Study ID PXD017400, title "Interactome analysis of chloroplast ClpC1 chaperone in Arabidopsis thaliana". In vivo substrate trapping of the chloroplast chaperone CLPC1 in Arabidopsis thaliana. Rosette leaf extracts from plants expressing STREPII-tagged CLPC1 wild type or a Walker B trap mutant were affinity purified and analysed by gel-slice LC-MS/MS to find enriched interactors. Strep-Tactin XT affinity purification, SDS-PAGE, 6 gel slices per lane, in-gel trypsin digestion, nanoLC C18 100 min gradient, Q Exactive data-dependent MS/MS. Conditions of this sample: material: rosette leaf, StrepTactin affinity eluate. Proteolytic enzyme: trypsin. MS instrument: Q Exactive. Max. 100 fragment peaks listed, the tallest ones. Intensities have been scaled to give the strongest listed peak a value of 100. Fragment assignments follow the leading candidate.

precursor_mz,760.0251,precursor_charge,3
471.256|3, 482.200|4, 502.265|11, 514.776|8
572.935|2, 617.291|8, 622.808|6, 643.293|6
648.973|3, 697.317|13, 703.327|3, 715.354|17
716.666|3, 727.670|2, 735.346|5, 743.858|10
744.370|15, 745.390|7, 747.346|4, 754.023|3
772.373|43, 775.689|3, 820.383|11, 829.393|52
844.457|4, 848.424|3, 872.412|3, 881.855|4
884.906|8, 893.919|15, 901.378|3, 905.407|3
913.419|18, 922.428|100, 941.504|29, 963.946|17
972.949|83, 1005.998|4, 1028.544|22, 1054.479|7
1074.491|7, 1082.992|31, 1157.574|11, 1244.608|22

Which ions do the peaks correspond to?
471.26 is y8++ | 502.27 is y4 | 514.78 is y9++ | 617.29 is y5 | 622.81 is y11++ | 648.97 is y19+++ | 703.33 is y20+++ | 715.35 is y13++ | 735.35 is y14-NH3++ | 743.86 is y14++ | 745.39 is y6 | 754.02 is p-H2O+++ | 772.37 is y15++ | 820.38 is y16-H2O++ | 829.39 is y16++ | 844.46 is y7 | 884.91 is y17-H2O++ | 893.92 is y17++ | 913.42 is y18-H2O++ | 922.43 is y18++ | 941.50 is y8 | 963.95 is y19-H2O++ | 972.95 is y19++ | 1028.54 is y9 | 1054.48 is y20++ | 1074.49 is y21-NH3++ | 1082.99 is y21++ | 1157.57 is y10 | 1244.61 is y11

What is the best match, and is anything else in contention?
#1 LGYTGENGGGQSESPVKDETPR - secure